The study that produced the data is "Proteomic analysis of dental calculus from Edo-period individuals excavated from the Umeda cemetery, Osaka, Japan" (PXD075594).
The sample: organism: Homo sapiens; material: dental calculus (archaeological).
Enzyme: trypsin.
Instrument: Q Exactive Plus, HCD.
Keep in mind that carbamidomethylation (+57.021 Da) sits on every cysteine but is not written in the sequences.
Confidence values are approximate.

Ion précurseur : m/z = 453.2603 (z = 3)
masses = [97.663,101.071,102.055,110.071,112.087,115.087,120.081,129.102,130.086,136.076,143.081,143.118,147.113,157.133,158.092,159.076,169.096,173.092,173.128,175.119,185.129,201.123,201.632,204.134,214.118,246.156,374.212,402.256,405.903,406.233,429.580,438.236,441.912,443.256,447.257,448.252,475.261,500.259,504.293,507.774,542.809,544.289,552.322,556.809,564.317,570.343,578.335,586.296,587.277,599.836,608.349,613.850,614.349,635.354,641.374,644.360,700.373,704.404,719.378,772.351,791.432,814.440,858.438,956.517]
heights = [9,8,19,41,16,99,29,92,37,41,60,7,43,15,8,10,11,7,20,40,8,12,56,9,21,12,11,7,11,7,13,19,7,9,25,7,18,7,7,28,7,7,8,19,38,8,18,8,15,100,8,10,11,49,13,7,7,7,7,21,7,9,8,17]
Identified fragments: {"y1": 175.119, "y2": 246.156, "y3": 402.256, "y3(2+)": 201.632, "y8(2+)": 438.236, "y11(2+)": 608.349, "y11(3+)": 405.903, "y12(3+)": 429.580, "b2": 143.081, "b3": 214.118, "b7": 641.374, "b10": 956.517, "b11(2+)": 556.809, "y1-17": 158.092, "y4-17": 500.259, "y6-17": 700.373, "y8-17": 858.438, "y9-17(2+)": 507.774, "y10-17(2+)": 564.317, "y11-17(2+)": 599.836, "y12-17(2+)": 635.354, "b6-18": 552.322, "a2": 115.087, "precursor-18(3+)": 447.257, "int(AL-28)": 157.133, "int(SA)": 159.076, "int(LS-28)": 173.128, "int(AL)": 185.129, "int(LS)": 201.123, "Imm-R-17": 112.087}
Top candidate: AAALRSALSDRAR
ID confidence: near certain
Alternative assignments: n/a
PTMs: none | Precursor error: +0.4 ppm | Matched intensity: 57% | Bonds covered: 8 of 12 | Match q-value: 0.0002 | Precursor neutral mass: 1356.759 Da